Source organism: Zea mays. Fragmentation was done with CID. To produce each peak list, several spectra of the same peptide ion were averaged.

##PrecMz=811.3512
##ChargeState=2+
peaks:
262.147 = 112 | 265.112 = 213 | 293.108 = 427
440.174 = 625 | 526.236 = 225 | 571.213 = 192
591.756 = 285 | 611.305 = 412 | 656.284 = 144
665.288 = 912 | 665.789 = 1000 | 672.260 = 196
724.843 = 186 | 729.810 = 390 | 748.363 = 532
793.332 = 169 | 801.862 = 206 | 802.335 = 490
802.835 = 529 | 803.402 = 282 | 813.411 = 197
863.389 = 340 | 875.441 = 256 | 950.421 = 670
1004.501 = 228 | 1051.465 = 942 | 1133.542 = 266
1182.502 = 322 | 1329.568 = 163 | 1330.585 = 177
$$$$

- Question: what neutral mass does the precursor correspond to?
  1620.688 Da [(m/z − 1.00728) × 2].

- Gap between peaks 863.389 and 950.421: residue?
  A difference of 87.032 is observed; it matches serine (S), residue mass 87.032.

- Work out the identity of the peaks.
  262.147 is y2; 265.112 is a2; 293.108 is b2; 440.174 is b3; 526.236 is y9++; 571.213 is b4; 591.756 is y10++; 611.305 is y5; 656.284 is y11-H2O++; 665.288 is y11++; 665.789 is y11++ isotope; 672.260 is b5; 729.810 is y12++; 748.363 is y6; 802.335 is precursor-H2O++; 802.835 is precursor-H2O++ isotope; 863.389 is y7; 950.421 is y8; 1051.465 is y9; 1182.502 is y10; 1329.568 is y11; 1330.585 is y11 isotope

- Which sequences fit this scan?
  - YEFMTSDHSYVSR	99%

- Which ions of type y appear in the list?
  y2, y5, y6, y7, y8, y9, y10, y11 and y12.

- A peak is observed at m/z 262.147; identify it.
  Ion: y2. m/z: 262.147. Corresponds to the last 2 residues (SR), charge 1+.